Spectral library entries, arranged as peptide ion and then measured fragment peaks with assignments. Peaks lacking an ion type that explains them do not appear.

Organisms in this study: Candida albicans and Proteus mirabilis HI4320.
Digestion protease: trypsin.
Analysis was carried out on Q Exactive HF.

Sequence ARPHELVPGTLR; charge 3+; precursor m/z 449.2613
127.087/28[internal PG-28] 155.082/68[internal PG] 158.093/53[y1-17] 169.134/87[internal VP-28] 175.119/346[y1] 187.144/41[internal TL-28] 197.129/46[internal VP] 211.121/135[b2-17]
215.139/65[internal TL] 228.146/64[b2] 231.631/27[b4^2] 235.118/106[internal PH] 254.149/33[internal VPG] 256.128/135[internal PGT] 271.179/39[y2-17] 272.164/63[y5^2]
288.203/63[y2] 296.154/131[b5^2] 352.695/49[b6^2] 364.159/60[internal PHE] 369.213/60[internal PGTL] 389.249/62[y3] 434.263/65[a4] 446.272/270[y4]
462.257/390[b4] 526.298/112[y5-17] 543.324/1000[y5] 591.301/456[b5] 642.390/52[y6] 676.389/107[a6] 704.384/151[b6]
Reliability: high